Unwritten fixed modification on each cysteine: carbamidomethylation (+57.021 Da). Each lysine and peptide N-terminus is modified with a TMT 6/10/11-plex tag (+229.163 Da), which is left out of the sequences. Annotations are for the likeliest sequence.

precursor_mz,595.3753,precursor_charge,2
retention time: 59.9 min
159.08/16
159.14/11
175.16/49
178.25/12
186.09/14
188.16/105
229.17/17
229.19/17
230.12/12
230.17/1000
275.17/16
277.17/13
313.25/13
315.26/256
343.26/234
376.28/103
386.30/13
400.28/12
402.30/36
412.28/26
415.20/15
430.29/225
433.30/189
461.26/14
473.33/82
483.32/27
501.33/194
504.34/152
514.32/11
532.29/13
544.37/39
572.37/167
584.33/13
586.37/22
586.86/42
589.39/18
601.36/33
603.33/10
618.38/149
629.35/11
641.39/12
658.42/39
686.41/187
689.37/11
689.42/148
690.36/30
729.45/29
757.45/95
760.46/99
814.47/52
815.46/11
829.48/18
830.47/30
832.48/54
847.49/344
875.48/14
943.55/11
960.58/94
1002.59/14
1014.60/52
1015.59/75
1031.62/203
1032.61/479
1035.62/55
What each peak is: y1 +K = 376.28, y2 +G = 433.30, y3 +A = 504.34, y4 +N = 618.38, y5 +A = 689.42, y6 +A = 760.46, y7 +S = 847.49, b1 +I = 343.26, b2 +S = 430.29, b3 +A = 501.33, b4 +A = 572.37, b5 +N = 686.41, b6 +A = 757.45, b7 +G = 814.47, y4-NH3 = 601.36, y7-H2O = 829.48, y7-NH3 = 830.47, b2-H2O = 412.28, b3-H2O = 483.32, a1 = 315.26, a2 = 402.30, a3 = 473.33, a4 = 544.37, a5 = 658.42, a6 = 729.45, p-H2O^2 = 586.37, p-NH3^2 = 586.86, int(SA) = 159.08, int(AN) = 186.09, int(SAA) = 230.12, intact tag = 230.17
Call: ISAANAGK
How sure: 99%
Modifications: only the fixed ones | Molecular formula: C46[13C]8H94N12[15N]2O15 | Mass error: +10.8 ppm | Backbone bonds with an ion: 7 of 7 | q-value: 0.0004 | Organism: Desulfitobacterium hafniense | Measured neutral mass: 1188.736 Da | Residues the ladder does not order: none

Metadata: Sample organism: Desulfitobacterium hafniense DCB-2. Experimental condition: strain: DCB-2; material: cells; extract: OFF-Gel peptide fraction; fraction: 12. Protease for the digest: trypsin. Mass spectrometer: Orbitrap Fusion Lumos. Fragmentation method: HCD.